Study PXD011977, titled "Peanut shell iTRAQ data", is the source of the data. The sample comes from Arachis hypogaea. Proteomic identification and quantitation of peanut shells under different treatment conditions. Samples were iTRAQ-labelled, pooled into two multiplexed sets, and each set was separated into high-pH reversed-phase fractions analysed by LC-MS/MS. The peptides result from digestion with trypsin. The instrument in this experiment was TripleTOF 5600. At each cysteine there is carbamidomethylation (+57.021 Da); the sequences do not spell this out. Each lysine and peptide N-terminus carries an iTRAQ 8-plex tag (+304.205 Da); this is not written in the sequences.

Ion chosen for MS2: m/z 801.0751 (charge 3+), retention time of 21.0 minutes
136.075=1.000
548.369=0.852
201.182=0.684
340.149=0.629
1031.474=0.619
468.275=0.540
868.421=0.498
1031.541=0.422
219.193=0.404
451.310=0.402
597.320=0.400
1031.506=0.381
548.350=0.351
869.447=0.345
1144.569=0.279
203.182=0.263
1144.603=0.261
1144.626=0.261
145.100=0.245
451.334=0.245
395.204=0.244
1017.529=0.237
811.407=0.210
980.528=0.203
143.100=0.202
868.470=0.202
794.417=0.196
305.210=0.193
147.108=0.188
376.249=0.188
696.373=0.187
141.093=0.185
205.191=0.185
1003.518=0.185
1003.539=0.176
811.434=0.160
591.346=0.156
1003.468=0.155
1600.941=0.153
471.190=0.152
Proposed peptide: YEVDGYIYNSSEEPK 0.99
Modified residues: only the fixed ones | Molecular formula: C94[13C]14H161N23[15N]2O36 | Calculated monoisotopic mass: 2400.1946 Da | Precursor error: +3.7 ppm | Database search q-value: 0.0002 | Source protein: Oxysterol-binding protein (Ahy_A03g016734, A0A445E479) | Taxon: Arachis hypogaea | Observed mass: 2400.203 Da | Order not fixed by the main ion series: Y8-N9, S10-E13
Annotated peaks: Y immonium 136.075 | whole tag 305.210 | y1 451.310 | b1 468.275 | y2 548.369 | b2 597.320 | b3 696.373 | b4 811.407 | b5 868.421 | y6 980.528 | b6 1031.506 | b7 1144.569